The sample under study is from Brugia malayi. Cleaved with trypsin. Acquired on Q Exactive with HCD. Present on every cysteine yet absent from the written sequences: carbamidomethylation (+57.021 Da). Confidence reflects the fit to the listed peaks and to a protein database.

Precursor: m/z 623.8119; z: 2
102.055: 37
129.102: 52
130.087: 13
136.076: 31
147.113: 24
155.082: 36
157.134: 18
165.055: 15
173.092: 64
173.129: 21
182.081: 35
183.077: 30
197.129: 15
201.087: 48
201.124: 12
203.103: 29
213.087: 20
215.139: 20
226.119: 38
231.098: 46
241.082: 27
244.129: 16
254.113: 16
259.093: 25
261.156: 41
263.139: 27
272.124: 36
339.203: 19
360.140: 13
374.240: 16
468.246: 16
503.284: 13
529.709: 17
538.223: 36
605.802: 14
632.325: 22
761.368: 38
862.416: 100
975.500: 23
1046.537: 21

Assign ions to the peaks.
147.113 = y1+ +K, 261.156 = y2+ +N, 374.240 = y3+ +L, 503.284 = y4+ +E, 632.325 = y5+ +E, 761.368 = y6+ +E, 862.416 = y7+ +T, 975.500 = y8+ +L, 1046.537 = y9+ +A, 201.087 = b2+ +EA, 272.124 = b3+ +A, 129.102 = y1-H2O+, 130.087 = y1-NH3+, 183.077 = b2-H2O+, 254.113 = b3-H2O+, 468.246 = b5-H2O+, 102.055 = a1+, 173.092 = a2+, 244.129 = a3+, 197.129 = int. LT-H2O, 203.103 = int. TE-CO, 213.087 = int. TE-H2O, 215.139 = int. LT, 231.098 = int. TE, 241.082 = int. EE-H2O, 259.093 = int. EE, 360.140 = int. TEE

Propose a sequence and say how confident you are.
EAALTEEELNK (near certain, 99%)

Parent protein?
Bm2551 (Bm1_18850, A0A8L7SZK8), residues 83 to 93 (shared; other genes: 1).

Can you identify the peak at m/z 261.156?
That peak, m/z 261.156, is y2+: the last 2 residues (NK), charge 1+.